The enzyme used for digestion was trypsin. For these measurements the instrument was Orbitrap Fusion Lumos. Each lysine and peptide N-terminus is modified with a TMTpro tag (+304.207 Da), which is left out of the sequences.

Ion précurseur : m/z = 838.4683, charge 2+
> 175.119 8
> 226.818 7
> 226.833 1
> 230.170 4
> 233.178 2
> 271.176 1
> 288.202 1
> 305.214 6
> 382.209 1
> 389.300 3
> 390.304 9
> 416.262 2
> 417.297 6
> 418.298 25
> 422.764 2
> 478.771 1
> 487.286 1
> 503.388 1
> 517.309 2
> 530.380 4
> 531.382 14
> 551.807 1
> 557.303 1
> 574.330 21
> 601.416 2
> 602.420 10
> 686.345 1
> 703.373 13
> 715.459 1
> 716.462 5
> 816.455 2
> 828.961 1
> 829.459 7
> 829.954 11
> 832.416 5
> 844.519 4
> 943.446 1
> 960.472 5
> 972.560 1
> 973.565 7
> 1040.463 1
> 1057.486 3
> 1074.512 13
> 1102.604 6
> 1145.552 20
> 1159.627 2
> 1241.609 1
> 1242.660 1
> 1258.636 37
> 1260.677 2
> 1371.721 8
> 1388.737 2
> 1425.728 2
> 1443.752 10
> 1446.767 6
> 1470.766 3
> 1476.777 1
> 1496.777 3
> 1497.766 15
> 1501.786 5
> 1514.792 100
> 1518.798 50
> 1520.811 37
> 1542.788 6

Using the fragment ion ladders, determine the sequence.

A neutral mass of 1674.922 Da follows from the precursor at m/z 838.4683 with charge 2+.

y ladder, read from the C-terminal end, beginning with water plus a proton (19.018):
y1 175.119: +156.101 = R
y2 288.202: +113.083 = L/I
y3 416.262: +128.060 = Q
y4 517.309: +101.047 = T
y5 574.330: +57.021 = G
y6 703.373: +129.043 = E
y7 832.416: +129.043 = E
y8 960.472: +128.056 = Q
y9 1074.512: +114.040 = N
y10 1145.552: +71.040 = A
y11 1258.636: +113.084 = L/I
From the last y ion up to MH+: 417.29 = L/I with the terminal +304.21

From the N-terminus, the b series, with one proton (1.007) as its origin:
b1 418.298: +417.291 = L/I with the terminal +304.21
b2 531.382: +113.084 = L/I
b3 602.420: +71.038 = A
b4 716.462: +114.042 = N
b5 844.519: +128.057 = Q
b6 973.565: +129.046 = E
b7 1102.604: +129.039 = E
b8 1159.627: +57.023 = G
b9 1260.677: +101.050 = T
b10 1388.737: +128.060 = Q
MH+ less water exceeds the last b ion by 269.18, corresponding to a gap (could be L/I + R, in either order)

It matches LLANQEEGTQIR, which is 1674.923 Da by calculation. The mass differences alone cannot distinguish L from I.

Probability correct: 0.99
Assigned peaks:
y(1)	175.119
y(2)-NH3	271.176
y(2)	288.202
cleaved tag	305.214
a(1)	390.304
y(3)	416.262
b(1)	418.298
a(2)	503.388
y(4)	517.309
b(2)	531.382
y(5)-NH3	557.303
y(5)	574.330
b(3)	602.420
y(6)-NH3	686.345
y(6)	703.373
b(4)	716.462
precursor-H2O^2	829.459
precursor-NH3^2	829.954
y(7)	832.416
b(5)	844.519
y(8)-NH3	943.446
y(8)	960.472
b(6)	973.565
y(9)-NH3	1057.486
y(9)	1074.512
b(7)	1102.604
y(10)	1145.552
b(8)	1159.627
y(11)-NH3	1241.609
b(9)-H2O	1242.660
y(11)	1258.636
b(9)	1260.677
b(10)	1388.737